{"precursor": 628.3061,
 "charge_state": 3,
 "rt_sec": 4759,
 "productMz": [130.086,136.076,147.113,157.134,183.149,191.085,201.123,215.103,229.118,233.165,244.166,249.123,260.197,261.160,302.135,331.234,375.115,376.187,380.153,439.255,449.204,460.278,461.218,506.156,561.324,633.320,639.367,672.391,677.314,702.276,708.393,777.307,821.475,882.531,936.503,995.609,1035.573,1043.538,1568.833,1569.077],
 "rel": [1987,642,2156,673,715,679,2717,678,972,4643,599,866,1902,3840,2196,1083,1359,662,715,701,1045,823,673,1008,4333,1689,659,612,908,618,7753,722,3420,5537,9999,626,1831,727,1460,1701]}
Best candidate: MSDGDLTGAVDLFTEAIK
Reliability: high, 99%
Next best: nothing close
Molecular formula: C81H131N19O30S
Share of listed intensity explained: 75%
Bonds covered: 11 of 17
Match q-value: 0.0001
Organism: Schistosoma mansoni
Matched peaks:
- 130.086: y(1)-NH3
- 147.113: y(1)
- 191.085: a(2)
- 201.123: int DL-CO
- 215.103: int VD
- 229.118: int DL
- 233.165: int LF-CO
- 249.123: int FT
- 260.197: y(2)
- 261.160: int LF
- 302.135: int TEA
- 331.234: y(3)
- 375.115: int SDGD
- 376.187: int DLF
- 449.204: int FTEA
- 460.278: y(4)
- 506.156: b(5)
- 561.324: y(5)
- 702.276: b(7)-H2O
- 708.393: y(6)
- 777.307: b(8)
- 821.475: y(7)
- 936.503: y(8)
- 1035.573: y(9)

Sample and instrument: Source organism: Schistosoma mansoni. Protease for the digest: trypsin.